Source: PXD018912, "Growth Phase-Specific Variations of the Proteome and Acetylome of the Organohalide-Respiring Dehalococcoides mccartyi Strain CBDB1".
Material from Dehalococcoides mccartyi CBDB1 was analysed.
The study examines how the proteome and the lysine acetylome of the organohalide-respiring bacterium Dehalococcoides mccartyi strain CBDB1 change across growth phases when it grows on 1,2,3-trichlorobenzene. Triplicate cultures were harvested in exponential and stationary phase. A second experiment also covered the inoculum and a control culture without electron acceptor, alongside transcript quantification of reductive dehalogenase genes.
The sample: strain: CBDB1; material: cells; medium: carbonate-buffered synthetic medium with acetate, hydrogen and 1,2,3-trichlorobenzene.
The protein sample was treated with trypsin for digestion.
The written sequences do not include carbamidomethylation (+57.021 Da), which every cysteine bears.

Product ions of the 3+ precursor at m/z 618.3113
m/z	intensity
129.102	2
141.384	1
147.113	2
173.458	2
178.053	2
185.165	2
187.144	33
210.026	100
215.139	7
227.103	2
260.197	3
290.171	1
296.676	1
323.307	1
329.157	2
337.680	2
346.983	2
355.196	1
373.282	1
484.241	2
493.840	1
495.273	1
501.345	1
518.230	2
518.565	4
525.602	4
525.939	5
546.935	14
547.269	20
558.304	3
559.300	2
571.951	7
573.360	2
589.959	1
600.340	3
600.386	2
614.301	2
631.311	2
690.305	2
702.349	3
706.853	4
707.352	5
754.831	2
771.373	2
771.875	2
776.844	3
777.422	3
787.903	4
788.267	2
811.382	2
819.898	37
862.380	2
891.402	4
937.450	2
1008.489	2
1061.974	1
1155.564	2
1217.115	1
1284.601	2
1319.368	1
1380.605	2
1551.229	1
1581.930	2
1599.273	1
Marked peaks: 147.113 -> y1 +K | 260.197 -> y2 +I | 373.282 -> y3 +I | 187.144 -> y3²⁺ | 573.360 -> y5 +AE | 777.422 -> y7 +GM[Oxidation] | 937.450 -> y8 +C | 1008.489 -> y9 +A | 1155.564 -> y10 +F | 1284.601 -> y11 +E | 706.853 -> y12²⁺ +K | 771.373 -> y13²⁺ +E | 819.898 -> y14²⁺ +P | 546.935 -> y14³⁺ | 215.139 -> b2 +TL | 129.102 -> y1-H2O | 787.903 -> y14-CH4SO²⁺ | 811.382 -> y14-NH3²⁺ | 355.196 -> int. PEK | 484.241 -> int. PEKE | 631.311 -> int. PEKEF | 702.349 -> int. PEKEFA | 547.269 -> y14³⁺ 13C | 707.352 -> y12²⁺ 13C | 771.875 -> y13²⁺ 13C
Top candidate: TLPEKEFACGM[Oxidation]AEIIK [near certain, 99%]
Modified residues: oxidation on M11; Monoisotopic mass: 1851.9111 Da; Precursor error: +0.5 ppm; Intensity explained: 47%; Bonds covered: 12 of 15; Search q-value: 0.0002; Protein match: 3-dehydroquinate synthase (aroB, Q3ZZN1); Location: 173-188; Measured neutral mass: 1851.912 Da; Order not shown by the fragments: T1-L2, G10-M11, A12-E13